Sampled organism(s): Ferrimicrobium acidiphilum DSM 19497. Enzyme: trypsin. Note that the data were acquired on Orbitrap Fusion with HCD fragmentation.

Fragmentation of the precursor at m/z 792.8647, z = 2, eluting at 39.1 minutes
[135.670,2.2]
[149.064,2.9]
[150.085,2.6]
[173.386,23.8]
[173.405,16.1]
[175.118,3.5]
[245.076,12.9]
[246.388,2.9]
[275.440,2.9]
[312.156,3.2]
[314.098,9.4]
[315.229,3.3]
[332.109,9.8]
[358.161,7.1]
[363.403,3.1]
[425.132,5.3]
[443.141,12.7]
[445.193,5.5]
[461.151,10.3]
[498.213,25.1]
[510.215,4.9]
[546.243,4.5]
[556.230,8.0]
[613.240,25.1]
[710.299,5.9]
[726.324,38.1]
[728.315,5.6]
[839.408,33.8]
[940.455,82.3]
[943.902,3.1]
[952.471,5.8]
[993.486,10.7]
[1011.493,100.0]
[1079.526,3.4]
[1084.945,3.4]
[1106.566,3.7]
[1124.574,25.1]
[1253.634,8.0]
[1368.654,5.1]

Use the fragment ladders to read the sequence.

The uncharged mass of the precursor at m/z 792.8647 (2+) is 1583.715 Da.

y ladder as read from the C-terminus, with water plus a proton (19.018) as the base:
y1 175.118: +156.100 = R
y3 498.213: +323.095 = maybe C(+57.02) + Y; order not shown
y4 613.240: +115.027 = a gap consistent with D
y5 726.324: +113.084 = L/I
y6 839.408: +113.084 = L/I
y7 940.455: +101.047 = T
y8 1011.493: +71.038 = A
y9 1124.574: +113.081 = L/I
y11 1368.654: +244.080 = maybe D + E, or M(+15.99) + P; order not shown
MH+ exceeds the last y ion by 216.07, corresponding to maybe D + T, or E + S; order not shown

b series, read from the N-terminus, starting from a proton (1.007):
b ion 332.109: +331.102 = a gap that this step does not resolve
b ion 461.151: +129.042 = E

Joining the ladders at b 332.109 and y 1368.654: 115.03 = D

So far the sequence reads {216.07}DELATLL{115.027}{323.095}R, with masses in place of the unread parts. Leu and Ile weigh the same, so both are written L.

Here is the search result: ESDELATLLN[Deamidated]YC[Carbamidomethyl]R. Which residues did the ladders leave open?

Gap 216.07 -> ES (216.075)
Gap 115.027 -> N[Deamidated] (115.027)
Gap 323.095 -> YC[Carbamidomethyl] (323.094)
The peptide's calculated mass is 1583.714 Da.

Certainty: near certain, 99%
Peaks accounted for: 175.118 [y1], 245.076 [DE internal], 314.098 [b3-H2O], 332.109 [b3], 358.161 [DEL internal], 443.141 [b4-H2O], 445.193 [SDEL internal], 461.151 [b4], 498.213 [y3], 556.230 [b5-H2O], 613.240 [y4], 726.324 [y5], 728.315 [b7-H2O], 839.408 [y6], 940.455 [y7], 993.486 [y8-H2O], 1011.493 [y8], 1106.566 [y9-H2O], 1124.574 [y9], 1368.654 [y11]